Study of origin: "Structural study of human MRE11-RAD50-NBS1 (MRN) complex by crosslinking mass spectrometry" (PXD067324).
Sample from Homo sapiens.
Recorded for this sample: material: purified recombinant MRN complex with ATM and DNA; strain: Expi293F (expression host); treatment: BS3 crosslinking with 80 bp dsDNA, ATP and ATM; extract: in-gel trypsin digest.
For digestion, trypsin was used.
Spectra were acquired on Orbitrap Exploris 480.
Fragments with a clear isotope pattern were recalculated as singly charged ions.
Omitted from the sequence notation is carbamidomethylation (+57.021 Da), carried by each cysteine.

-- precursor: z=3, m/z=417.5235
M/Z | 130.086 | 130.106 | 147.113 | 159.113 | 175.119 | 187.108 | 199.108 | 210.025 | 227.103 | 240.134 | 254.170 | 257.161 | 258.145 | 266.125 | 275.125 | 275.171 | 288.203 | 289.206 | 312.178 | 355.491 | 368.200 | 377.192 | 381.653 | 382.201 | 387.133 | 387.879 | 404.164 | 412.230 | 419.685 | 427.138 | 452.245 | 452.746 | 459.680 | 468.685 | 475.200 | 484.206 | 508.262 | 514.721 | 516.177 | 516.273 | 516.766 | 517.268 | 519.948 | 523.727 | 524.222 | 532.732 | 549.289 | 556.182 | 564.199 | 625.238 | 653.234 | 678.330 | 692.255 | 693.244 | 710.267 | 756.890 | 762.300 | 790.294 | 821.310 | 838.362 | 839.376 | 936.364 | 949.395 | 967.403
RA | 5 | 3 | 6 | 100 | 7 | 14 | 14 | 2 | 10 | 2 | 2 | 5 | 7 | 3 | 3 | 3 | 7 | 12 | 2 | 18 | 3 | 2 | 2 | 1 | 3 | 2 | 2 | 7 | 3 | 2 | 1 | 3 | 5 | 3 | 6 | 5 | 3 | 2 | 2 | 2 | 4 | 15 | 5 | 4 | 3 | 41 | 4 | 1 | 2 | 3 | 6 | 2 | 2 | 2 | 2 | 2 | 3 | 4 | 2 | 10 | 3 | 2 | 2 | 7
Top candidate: SVPECEHHQK (0.99)
Formula: C51H79N17O18S | Monoisotopic mass: 1249.5510 Da | Explained intensity: 74% | Backbone bonds with an ion: 8 of 9 | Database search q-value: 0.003 | Protein match: Serine-protein kinase ATM (ATM, Q13315) | Organism: Homo sapiens | Peptide ends: one end was not made by the enzyme
Fragment assignments:
- a_2, 159.113
- y_8 2+, 532.732
- y_8 3+, 355.491
- b_2, 187.108
- internal-PE-CO, 199.108
- internal-PE, 227.103
- y_6, 838.362
- y_7, 967.403
- y_3, 412.230
- y_2-NH3, 258.145
- y_1, 147.113
- internal-PECEH, 653.234
- y_7-H2O 2+, 475.200
- y_1-NH3, 130.086
- y_2-H2O, 257.161
- y_7 2+, 484.206
- internal-PECEHH, 790.294
- y_8-H2O 2+, 523.727
- y_4, 549.289
- y_8-NH3 2+, 524.222
- internal-HQ, 266.125
- y_2, 275.171
- internal-HH, 275.125
- y_6 2+, 419.685
- internal-PEC, 387.133
- internal-EHH, 404.164
- y_5, 678.330
- y_7-H2O, 949.395
- internal-PECE, 516.177
- internal-CEH, 427.138
- internal-CEHH, 564.199
- internal-ECEH, 556.182